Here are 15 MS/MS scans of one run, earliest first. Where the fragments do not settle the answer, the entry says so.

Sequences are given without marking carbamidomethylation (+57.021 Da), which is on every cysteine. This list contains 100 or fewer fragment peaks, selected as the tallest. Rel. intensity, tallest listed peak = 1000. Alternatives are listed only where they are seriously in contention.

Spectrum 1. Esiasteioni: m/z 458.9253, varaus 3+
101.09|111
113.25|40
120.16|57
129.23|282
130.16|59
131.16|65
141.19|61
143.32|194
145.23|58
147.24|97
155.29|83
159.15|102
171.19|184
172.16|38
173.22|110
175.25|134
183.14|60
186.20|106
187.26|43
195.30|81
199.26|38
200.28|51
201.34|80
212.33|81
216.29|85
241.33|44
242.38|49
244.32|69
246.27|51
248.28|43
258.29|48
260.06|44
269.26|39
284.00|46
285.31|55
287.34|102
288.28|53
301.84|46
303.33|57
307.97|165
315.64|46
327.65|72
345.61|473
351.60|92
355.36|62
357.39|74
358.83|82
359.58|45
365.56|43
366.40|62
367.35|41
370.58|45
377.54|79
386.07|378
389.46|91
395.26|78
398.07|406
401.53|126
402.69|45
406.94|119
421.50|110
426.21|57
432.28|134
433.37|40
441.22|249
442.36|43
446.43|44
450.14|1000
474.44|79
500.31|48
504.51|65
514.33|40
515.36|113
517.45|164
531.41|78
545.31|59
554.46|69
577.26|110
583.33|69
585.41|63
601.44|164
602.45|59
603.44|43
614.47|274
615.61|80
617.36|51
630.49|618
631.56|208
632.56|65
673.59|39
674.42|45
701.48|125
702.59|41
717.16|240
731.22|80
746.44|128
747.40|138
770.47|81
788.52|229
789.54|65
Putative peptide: LSSGQ(deam)AERVSLVK - 0.65 or LSSGQAERVSLVK selected as M+1 - 0.20 or LSSGQAER(cit)VSLVK - 0.05
Protein match: G protein-regulated inducer of neurite outgrowth 1 (Gprin1, Q3UNH4)
Assignments for the leading candidate: y6 at 701.48, b8-H2O^2+ or y7-H2O^2+ at 406.94, y12^3+ at 421.50, a2 or b4^2+ at 173.22, y1 at 147.24, y6^2+ at 351.60, y2 at 246.27, b7 at 674.42, y4 at 446.43, y6 isotope at 702.59

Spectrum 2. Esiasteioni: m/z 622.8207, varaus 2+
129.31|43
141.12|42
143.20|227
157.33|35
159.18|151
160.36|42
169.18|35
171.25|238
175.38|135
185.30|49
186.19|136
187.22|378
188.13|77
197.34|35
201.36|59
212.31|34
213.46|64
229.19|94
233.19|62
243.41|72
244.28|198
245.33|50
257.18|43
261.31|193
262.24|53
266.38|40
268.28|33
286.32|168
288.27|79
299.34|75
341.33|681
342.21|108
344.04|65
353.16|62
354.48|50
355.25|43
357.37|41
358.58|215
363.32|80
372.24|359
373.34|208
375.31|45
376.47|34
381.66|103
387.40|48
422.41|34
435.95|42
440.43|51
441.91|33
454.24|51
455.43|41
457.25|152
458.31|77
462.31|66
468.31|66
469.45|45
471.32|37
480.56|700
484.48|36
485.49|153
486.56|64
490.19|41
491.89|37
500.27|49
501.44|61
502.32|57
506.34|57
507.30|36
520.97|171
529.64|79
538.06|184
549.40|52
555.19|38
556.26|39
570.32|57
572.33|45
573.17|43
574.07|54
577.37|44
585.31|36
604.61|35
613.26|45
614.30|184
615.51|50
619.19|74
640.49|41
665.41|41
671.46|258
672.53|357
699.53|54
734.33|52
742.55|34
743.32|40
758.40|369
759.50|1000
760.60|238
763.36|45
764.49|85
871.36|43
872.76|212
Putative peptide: GNGQESGKKGGPK selected as M+1 - 0.80
Assignments: y8 or b8 at 758.40, y7 at 671.46, y2 at 244.28, y6 at 614.30, b3 at 229.19, b6-NH3 at 556.26

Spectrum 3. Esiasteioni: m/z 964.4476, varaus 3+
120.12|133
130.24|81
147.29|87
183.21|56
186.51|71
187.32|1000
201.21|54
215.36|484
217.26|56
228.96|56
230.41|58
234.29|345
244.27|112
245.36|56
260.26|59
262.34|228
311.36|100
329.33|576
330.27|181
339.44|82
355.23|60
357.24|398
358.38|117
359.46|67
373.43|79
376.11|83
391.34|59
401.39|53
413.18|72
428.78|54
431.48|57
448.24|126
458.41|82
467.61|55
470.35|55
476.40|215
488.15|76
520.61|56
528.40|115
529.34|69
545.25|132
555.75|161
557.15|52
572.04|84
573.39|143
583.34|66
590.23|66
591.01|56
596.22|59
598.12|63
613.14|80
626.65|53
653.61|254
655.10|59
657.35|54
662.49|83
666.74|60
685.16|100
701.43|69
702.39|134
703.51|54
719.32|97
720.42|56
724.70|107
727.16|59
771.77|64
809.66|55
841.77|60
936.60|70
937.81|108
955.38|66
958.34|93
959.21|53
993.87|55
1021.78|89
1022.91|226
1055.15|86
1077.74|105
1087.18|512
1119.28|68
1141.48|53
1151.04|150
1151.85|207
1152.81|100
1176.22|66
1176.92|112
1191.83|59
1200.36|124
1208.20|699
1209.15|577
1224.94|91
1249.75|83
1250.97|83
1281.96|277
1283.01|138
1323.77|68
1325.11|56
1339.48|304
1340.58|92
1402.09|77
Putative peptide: TLNFNEEGDAEEAM(ox)VDN(deam)WRPAQPLK - 0.50 or TLNFNEEGDAEEAM(ox)VDNWRPAQPLK selected as M+1 - 0.15
Deamidation and a 13C precursor both add about 1 Da.
Assignments for the leading candidate: a2 at 187.32, b3 at 329.33, y19^2+ at 1087.18, b2 at 215.36, y3 at 357.24, y23^2+ at 1339.48, y6 at 653.61, y18^2+ at 1022.91, b4 at 476.40, y20^2+ at 1151.85, b5-NH3 at 573.39, imm(F) at 120.12, y3 isotope at 358.38, b3-H2O at 311.36, b6 at 719.32, y1 at 147.29, y3-H2O at 339.44, b4-H2O at 458.41, y1-NH3 at 130.24, y16^2+ at 936.60, b6-H2O at 701.43, y2 at 260.26, b6 isotope at 720.42, y7 at 809.66

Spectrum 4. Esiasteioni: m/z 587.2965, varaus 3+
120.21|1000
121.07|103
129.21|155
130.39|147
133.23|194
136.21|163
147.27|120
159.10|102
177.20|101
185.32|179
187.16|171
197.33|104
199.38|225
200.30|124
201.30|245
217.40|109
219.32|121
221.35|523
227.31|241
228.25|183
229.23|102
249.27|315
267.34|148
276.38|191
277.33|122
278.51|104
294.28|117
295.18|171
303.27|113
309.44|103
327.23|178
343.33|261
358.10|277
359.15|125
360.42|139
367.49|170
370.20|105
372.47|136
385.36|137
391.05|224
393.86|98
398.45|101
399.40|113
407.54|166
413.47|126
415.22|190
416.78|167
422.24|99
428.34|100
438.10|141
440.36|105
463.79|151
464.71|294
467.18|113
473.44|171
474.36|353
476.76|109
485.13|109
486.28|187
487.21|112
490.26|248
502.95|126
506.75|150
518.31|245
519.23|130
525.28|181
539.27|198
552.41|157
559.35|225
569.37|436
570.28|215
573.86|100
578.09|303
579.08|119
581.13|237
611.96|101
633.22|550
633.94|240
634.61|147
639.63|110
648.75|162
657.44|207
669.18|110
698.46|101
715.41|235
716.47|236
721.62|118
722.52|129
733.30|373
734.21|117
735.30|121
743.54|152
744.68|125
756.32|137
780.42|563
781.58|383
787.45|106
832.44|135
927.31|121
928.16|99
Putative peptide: SLSPGKENINSQ(deam)EVEK - 0.55 or SLSPGKENIN(deam)SQEVEK - 0.15 or SLSPGKEN(deam)INSQEVEK - 0.15
Positional isomers that this scan does not fully resolve.
Protein match: Pinin (Pnn, O35691)
Assignments for the leading candidate: y14^2+ at 780.42, y5 at 633.22, y8^2+ at 474.36, b9^2+ at 463.79, y1 at 147.27

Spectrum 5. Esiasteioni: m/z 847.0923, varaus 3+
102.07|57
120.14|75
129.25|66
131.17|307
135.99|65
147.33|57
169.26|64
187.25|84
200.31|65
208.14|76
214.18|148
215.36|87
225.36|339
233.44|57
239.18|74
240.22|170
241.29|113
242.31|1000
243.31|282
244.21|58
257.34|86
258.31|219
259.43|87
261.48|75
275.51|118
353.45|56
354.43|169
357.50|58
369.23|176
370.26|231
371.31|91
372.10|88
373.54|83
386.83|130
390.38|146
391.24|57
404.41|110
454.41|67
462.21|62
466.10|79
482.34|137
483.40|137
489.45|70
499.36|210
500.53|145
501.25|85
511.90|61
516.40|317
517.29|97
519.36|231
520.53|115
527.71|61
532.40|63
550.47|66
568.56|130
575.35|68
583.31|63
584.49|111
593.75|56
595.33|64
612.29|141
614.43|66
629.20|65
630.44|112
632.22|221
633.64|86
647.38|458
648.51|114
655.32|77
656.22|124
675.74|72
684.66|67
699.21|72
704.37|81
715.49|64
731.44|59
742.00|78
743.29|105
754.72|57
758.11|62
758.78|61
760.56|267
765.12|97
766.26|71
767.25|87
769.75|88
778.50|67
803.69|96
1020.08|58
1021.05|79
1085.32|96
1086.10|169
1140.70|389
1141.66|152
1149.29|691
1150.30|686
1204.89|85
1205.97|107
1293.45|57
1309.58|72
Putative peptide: LQQELEFLEVQEEYIKDEQK selected as M+1 - 0.90
Intensity explained: 35%
Cleavages seen: 11 of 19
Protein match: 26S proteasome regulatory subunit 6B (Psmc4, P54775)
Assignments: b2 at 242.31, y18^2+ at 1149.29, y5 at 647.38, y6 at 760.56, b3 at 370.26, y4 at 519.36, y2-NH3 at 258.31, b4 at 499.36, a2 at 214.18, b5 at 612.29, b4-NH3 at 482.34, y5 isotope at 648.51, y5-NH3 at 630.44, y3 at 404.41, y17^2+ at 1085.32, y12^2+ at 769.75, y2-H2O at 257.34, y10^2+ at 655.32, imm(F) at 120.14, y10 at 1309.58, b5-NH3 at 595.33, y1 at 147.33

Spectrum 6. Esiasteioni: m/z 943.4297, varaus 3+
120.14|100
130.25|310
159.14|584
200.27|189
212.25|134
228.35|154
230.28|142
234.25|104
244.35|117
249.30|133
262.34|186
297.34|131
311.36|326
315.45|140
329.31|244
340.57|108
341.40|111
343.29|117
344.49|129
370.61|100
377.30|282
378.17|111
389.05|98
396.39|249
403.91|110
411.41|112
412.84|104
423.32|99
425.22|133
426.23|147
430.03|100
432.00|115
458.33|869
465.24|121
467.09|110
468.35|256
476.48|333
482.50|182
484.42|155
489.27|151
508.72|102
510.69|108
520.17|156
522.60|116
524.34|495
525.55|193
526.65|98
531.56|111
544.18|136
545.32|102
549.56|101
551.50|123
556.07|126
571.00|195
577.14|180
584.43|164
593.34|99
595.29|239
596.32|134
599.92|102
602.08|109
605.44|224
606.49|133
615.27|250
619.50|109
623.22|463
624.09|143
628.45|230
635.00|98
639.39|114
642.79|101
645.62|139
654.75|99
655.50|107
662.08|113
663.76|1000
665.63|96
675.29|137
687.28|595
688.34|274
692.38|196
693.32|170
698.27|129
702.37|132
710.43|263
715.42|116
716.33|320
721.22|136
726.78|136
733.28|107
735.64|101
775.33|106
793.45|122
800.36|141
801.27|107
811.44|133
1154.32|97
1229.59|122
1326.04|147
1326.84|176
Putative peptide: VDQNDNTSLQWSNPAQ(deam)QTLYFDDK - 0.40 or VDQNDNTSLQWSNPAQQ(deam)TLYFDDK - 0.35
Positional isomers that this scan does not fully resolve.
Assignments for the leading candidate: y11^2+ at 663.76, y5 at 687.28, imm(W) at 159.14, y4 at 524.34, y1-NH3 at 130.25, y3 at 377.30, y5 isotope at 688.34, y2 at 262.34, y11 at 1326.84, y6 or b14^2+ at 800.36, y12^2+ at 721.22, y10 at 1229.59, b3 at 343.29, imm(F) at 120.14

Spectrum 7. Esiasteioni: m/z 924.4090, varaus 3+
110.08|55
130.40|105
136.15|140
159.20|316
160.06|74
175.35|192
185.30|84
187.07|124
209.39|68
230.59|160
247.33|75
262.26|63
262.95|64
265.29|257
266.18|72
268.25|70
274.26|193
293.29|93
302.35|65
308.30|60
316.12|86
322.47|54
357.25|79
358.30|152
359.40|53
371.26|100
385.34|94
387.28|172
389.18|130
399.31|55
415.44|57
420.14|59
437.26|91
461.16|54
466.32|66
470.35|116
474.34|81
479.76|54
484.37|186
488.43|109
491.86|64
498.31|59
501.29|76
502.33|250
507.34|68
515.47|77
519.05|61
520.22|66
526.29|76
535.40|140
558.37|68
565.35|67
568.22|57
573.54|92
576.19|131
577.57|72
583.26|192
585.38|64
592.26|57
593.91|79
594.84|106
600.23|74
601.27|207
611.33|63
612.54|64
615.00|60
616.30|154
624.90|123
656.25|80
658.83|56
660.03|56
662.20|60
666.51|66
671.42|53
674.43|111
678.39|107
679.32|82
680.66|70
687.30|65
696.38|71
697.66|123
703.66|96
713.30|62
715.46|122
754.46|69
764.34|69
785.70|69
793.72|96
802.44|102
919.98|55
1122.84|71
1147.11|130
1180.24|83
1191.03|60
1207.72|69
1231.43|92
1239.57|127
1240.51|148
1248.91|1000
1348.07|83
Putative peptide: EYWDYEAHVPSWGNQDDYQLVR selected as M+1 - 0.75 or EYWDYEAHVPSWGN(deam)QDDYQLVR - 0.05
Protein match: Casein kinase II subunit alpha' (Csnk2a2, O54833)
Assignments for the leading candidate: b20^2+ at 1248.91, imm(W) at 159.20, a2 at 265.29, y2 at 274.26, y1 at 175.35, y3 at 387.28, imm(Y) at 136.15, b4-H2O or y9^2+ at 576.19, y20^2+ at 1239.57, y11^2+ at 697.66, y5 at 678.39, y6 at 793.72, b2 at 293.29, y4 at 515.47, y10 at 1207.72, y4-NH3 at 498.31, imm(H) at 110.08, b3-H2O at 461.16

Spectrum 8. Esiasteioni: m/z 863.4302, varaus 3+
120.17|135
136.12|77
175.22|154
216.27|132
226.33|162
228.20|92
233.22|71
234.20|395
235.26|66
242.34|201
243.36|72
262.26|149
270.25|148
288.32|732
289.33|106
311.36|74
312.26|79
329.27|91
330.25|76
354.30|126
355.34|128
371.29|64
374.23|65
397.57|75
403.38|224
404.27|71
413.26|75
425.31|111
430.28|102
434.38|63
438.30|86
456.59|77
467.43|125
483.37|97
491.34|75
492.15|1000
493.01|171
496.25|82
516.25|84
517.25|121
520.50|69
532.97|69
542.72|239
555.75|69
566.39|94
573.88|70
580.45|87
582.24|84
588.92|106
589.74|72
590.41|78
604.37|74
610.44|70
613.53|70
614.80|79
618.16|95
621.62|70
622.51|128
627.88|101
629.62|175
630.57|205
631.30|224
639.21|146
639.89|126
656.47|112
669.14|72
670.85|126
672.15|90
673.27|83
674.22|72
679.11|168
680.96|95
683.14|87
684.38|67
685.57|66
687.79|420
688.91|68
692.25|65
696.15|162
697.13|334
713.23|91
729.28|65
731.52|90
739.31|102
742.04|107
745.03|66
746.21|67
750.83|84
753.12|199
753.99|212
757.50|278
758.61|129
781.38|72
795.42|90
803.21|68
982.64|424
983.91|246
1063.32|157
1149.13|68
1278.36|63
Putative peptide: NFYNEHEEITNLTPQQLIDLR selected as M+1 - 0.65 or NFYNEHEEITN(deam)LTPQQLIDLR - 0.10 or NFYNEHEEITNLTPQ(deam)QLIDLR - 0.05
Protein match: ATP-dependent RNA helicase DDX42 (Ddx42, Q810A7)
Assignments for the leading candidate: y8^2+ at 492.15, y2 at 288.32, y8 at 982.64, b11-H2O^2+ or b11-NH3^2+ at 687.79, a2 at 234.20, y6 at 757.50, y3 at 403.38, b10-H2O^2+ at 630.57, b12^2+ at 753.12, y5 at 629.62, y1 at 175.22, b2 at 262.26, y2-H2O or b4^2+ at 270.25, imm(F) at 120.17, y6 isotope at 758.61, b3 at 425.31, b9^2+ at 588.92, imm(Y) at 136.12, y3 isotope at 404.27

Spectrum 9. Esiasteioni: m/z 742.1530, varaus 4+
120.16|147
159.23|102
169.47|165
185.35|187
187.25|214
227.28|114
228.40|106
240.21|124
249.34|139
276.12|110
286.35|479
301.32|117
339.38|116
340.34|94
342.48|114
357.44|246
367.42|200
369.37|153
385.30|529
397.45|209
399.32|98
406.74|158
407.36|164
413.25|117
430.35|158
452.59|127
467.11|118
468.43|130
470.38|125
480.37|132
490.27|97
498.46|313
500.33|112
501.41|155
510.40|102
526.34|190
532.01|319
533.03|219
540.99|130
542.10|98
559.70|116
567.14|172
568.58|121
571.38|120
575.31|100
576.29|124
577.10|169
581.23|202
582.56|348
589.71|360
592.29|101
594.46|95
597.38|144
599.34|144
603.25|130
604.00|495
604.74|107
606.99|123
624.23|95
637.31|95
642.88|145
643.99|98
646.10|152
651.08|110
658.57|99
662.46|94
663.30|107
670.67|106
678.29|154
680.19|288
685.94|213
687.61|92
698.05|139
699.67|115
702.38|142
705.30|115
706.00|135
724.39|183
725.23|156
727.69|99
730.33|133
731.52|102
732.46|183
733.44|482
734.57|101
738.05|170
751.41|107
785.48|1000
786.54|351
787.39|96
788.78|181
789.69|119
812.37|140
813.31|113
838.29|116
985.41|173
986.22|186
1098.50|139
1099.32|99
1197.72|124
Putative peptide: no peptide assigned

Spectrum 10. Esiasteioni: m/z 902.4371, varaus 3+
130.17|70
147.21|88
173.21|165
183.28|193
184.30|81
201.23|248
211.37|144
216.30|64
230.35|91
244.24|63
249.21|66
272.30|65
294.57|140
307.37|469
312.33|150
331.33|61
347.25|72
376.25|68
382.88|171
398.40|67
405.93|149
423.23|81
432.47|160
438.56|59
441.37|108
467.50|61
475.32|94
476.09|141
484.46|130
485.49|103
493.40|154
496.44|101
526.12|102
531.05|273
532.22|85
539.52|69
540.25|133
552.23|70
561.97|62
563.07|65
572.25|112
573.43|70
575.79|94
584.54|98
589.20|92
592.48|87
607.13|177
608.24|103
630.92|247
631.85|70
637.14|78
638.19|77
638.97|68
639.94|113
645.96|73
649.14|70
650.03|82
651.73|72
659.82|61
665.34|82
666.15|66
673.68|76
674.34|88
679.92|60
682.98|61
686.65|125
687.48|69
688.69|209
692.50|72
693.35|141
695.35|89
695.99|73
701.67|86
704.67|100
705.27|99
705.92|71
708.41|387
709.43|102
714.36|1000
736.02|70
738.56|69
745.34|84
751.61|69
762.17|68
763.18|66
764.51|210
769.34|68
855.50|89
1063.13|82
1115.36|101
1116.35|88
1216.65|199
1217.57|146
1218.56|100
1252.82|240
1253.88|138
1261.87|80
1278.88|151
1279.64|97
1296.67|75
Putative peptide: ISPEDTHLAVSQPLTEMFTNSVCK selected as M+1 - 0.60 or ISPEDTHLAVSQ(deam)PLTEMFTNSVCK - 0.10
Assignments for the leading candidate: y2 at 307.37, y6 at 708.41, b2 at 201.23, b12-H2O^2+ at 630.92, y22^2+ at 1252.82, b13^2+ at 688.69, y10 at 1216.65, b2-H2O at 183.28, a2 at 173.21, y4 at 493.40, b12 at 1278.88, y10 isotope at 1217.57, b12^2+ at 639.94, y6 isotope at 709.43, y4-H2O at 475.32, b11^2+ at 575.79, y7 at 855.50, y1 at 147.21, b14^2+ at 745.34, b14-H2O^2+ at 736.02, y1-NH3 at 130.17

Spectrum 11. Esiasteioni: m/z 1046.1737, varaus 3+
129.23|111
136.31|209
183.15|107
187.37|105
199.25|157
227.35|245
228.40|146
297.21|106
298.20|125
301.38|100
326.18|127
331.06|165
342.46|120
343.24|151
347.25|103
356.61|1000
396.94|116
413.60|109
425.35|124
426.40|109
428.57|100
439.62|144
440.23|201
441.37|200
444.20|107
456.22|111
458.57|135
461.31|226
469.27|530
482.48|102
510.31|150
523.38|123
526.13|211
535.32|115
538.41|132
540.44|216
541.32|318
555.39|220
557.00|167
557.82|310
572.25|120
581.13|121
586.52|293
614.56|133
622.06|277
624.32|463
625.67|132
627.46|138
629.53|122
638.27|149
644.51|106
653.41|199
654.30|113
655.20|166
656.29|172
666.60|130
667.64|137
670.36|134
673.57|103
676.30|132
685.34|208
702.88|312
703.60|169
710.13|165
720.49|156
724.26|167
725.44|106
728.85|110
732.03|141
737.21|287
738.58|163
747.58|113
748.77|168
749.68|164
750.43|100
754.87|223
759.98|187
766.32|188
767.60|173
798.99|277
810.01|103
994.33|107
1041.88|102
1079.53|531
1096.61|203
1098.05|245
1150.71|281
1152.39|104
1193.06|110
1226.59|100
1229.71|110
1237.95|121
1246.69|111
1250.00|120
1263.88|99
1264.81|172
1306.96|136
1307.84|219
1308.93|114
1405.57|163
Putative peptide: KDVDVQIDQ(deam)EAYLPEEIAGGVEIYNGDR - 0.60 or KDVDVQIDQEAYLPEEIAGGVEIYNGDR selected as M+1 - 0.20
Deamidation and a 13C precursor both add about 1 Da.
Assignments for the leading candidate: y10 at 1079.53, y5 at 624.32, b10^2+ at 586.52, y6 at 737.21, y11 at 1150.71, b11^2+ at 622.06, y4 at 461.31, b6 at 685.34, b4-H2O at 440.23, b13^2+ at 759.98, b12^2+ at 703.60, b12 at 1405.57, b3 at 343.24, b3-NH3 at 326.18, y4-NH3 at 444.20, b17^2+ at 994.33, y3 at 347.25, y15^2+ at 810.01, y22^2+ at 1226.59

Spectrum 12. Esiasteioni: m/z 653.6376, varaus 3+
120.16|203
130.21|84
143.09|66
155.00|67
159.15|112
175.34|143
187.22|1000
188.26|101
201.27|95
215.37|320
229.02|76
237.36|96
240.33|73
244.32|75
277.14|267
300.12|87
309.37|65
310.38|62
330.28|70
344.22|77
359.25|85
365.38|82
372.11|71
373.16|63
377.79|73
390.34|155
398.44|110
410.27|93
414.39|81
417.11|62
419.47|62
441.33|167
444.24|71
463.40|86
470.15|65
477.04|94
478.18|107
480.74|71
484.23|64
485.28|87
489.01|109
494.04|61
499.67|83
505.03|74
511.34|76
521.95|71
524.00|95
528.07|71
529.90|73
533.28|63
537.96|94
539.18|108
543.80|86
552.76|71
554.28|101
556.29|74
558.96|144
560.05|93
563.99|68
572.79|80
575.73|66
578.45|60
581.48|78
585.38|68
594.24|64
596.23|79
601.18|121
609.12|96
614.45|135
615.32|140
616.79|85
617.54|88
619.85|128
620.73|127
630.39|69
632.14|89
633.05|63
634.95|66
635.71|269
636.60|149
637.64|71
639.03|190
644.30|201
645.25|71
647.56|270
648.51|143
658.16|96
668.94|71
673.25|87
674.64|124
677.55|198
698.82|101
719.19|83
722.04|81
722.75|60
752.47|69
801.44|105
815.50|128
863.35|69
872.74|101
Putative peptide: no reliable match

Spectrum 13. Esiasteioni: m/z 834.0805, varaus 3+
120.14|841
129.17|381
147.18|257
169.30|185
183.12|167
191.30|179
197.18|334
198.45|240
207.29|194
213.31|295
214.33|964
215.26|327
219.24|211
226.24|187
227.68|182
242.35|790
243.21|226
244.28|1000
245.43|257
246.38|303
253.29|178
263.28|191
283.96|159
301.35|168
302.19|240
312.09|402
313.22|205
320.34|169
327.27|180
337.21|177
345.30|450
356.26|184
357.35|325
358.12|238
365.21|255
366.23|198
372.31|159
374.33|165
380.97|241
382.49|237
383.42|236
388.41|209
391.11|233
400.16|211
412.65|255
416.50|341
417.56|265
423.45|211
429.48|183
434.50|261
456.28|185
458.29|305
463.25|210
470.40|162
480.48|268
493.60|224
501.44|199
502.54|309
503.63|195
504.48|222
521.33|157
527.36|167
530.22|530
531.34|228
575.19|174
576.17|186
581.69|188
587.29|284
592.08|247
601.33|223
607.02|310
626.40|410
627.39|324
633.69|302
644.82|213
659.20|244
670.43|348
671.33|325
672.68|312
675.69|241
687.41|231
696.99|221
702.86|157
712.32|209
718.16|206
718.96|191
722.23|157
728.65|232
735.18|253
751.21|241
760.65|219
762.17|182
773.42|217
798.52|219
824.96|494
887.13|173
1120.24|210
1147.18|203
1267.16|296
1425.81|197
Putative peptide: AFTNPEDACSFITSANFPALVVK selected as M+1 - 0.85
Intensity explained: 15%
Cleavages seen: 8 of 22
Protein match: Trifunctional purine biosynthetic protein adenosine-3 (Gart, Q64737)
Assignments: imm(F) at 120.14, y3 at 345.30, y6 at 626.40, y1-H2O at 129.17, y4 at 458.29, y2 at 246.38, y1 at 147.18, b3-H2O at 302.19, y7 at 773.42, b2 at 219.24, y3-H2O at 327.27, b3 at 320.34

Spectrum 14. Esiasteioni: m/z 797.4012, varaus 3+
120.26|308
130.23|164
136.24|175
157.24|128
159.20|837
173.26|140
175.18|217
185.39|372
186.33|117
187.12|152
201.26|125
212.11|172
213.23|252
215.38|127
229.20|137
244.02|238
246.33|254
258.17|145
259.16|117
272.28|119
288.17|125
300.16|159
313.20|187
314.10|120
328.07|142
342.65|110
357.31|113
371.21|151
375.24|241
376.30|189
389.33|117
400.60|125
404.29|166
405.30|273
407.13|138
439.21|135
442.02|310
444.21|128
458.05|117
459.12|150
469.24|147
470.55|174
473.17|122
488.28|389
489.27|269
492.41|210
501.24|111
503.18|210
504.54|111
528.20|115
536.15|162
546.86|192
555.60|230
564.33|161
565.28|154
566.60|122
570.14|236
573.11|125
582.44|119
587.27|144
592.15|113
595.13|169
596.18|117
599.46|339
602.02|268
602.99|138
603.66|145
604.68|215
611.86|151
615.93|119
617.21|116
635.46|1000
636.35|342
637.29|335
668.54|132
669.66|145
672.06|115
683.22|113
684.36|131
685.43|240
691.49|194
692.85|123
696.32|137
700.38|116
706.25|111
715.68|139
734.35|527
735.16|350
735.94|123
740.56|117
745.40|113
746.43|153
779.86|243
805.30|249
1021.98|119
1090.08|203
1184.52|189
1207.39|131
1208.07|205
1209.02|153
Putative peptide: ALQECPNSGILWSEAVFLEAR - 0.99
Intensity explained: 29%
Cleavages seen: 11 of 20
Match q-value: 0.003
Protein match: Pre-mRNA-processing factor 6 (Prpf6, Q91YR7)
Assignments: y5 at 635.46, imm(W) at 159.20, y6 at 734.35, y4 at 488.28, b2 at 185.39, y5 isotope at 636.35, b4 at 442.02, imm(F) at 120.26, y2 at 246.33, y7 at 805.30, y3 at 375.24, b12^2+ at 685.43, y1 at 175.18, b3 at 313.20

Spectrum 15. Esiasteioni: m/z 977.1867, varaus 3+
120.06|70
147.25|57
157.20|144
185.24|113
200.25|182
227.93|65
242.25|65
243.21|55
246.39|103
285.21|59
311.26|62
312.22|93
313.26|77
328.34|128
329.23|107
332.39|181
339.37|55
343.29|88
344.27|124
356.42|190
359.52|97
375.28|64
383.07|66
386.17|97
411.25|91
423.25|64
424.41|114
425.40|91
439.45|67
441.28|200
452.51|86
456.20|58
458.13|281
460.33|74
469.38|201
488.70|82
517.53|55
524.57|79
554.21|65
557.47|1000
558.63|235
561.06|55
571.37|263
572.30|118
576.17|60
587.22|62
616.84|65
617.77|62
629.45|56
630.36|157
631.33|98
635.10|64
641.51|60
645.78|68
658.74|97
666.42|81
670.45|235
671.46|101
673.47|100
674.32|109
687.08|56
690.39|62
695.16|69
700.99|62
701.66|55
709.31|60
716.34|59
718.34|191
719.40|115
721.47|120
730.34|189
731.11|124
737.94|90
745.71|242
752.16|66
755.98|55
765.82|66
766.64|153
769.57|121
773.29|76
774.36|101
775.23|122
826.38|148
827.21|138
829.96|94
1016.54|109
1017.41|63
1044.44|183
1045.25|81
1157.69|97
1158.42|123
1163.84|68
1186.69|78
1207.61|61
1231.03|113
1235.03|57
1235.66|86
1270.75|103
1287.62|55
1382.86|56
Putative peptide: ALGNICYDSHSLQAQLISMGVIPTLVK selected as M+1 - 0.90
Intensity explained: 40%
Cleavages seen: 19 of 26
Protein match: Rap1 GTPase-GDP dissociation stimulator 1 (Q8BKH0)
Assignments: y5 at 557.47, y6 at 670.45, y5 isotope at 558.63, b5 at 469.38, a5 at 441.28, b4 at 356.42, b13^2+ at 730.34, y10 at 1044.44, y8 at 826.38, a2 at 157.20, y7 at 769.57, b13-H2O^2+ at 721.47, b2 at 185.24, y22^2+ at 1231.03, y2 at 246.39, y12 at 1270.75, y6 isotope at 671.46, b7-H2O at 774.36, y11 at 1157.69, y3 at 359.52, b15^2+ at 829.96, b12^2+ at 666.42, y10 isotope at 1045.25, b22^2+ at 1186.69, y4 at 460.33, b14^2+ at 765.82, b3 at 242.25, y1 at 147.25, b6 at 629.45

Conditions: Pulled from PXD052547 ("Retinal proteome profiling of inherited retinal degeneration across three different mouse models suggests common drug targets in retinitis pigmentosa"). The sample is from Mus musculus. Recorded for this sample: material: retina; genotype: RhoP23H/WT heterozygous; health: retinitis pigmentosa model (autosomal dominant). enzyme=trypsin. Spectra from Orbitrap Fusion Lumos, fragmentation method HCD. The fragment scans are low resolution (about ±0.5 m/z).